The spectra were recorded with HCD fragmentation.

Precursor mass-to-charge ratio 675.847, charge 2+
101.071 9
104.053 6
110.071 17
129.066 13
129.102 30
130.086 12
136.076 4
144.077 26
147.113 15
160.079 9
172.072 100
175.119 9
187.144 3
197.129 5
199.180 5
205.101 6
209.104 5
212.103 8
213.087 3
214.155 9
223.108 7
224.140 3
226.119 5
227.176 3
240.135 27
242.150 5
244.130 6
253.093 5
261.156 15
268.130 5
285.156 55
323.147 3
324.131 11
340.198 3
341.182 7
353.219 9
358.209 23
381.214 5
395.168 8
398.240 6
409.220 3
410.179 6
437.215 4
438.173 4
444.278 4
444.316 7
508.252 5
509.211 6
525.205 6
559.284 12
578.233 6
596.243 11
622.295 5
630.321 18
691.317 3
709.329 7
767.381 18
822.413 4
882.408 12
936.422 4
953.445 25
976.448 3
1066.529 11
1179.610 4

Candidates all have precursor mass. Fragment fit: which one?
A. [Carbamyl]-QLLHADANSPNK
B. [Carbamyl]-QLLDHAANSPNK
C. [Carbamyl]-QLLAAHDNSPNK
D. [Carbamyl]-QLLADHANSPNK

[Carbamyl]-QLLADHANSPNK, labeled D. Totals of matched b and y ions: 11 for A, 11 for B, 11 for C and 13 for D.

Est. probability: 99%
Fragment annotation: y1 (147.113) | y2 (261.156) | y3 (358.209) | y5 (559.284) | y6 (630.321) | y7 (767.381) | y8 (882.408) | y9 (953.445) | y10 (1066.529) | y11 (1179.610) | b1 (172.072) | b2 (285.156) | b3 (398.240) | y1-18 (129.102) | y1-17 (130.086) | y2-17 (244.130) | y3-18 (340.198) | y3-17 (341.182) | y9-17 (936.422) | b2-17 (268.130) | b3-17 (381.214) | b9-17 (976.448) | a1 (144.077) | internal LL-28 (199.180) | internal HA (209.104) | internal PN (212.103) | internal LL (227.176) | internal DH (253.093) | internal HAN (323.147) | internal ADH (324.131) | internal ADHA (395.168) | internal HANS (410.179) | internal LADH (437.215) | internal DHAN (438.173) | immonium Q (101.071) | immonium H (110.071)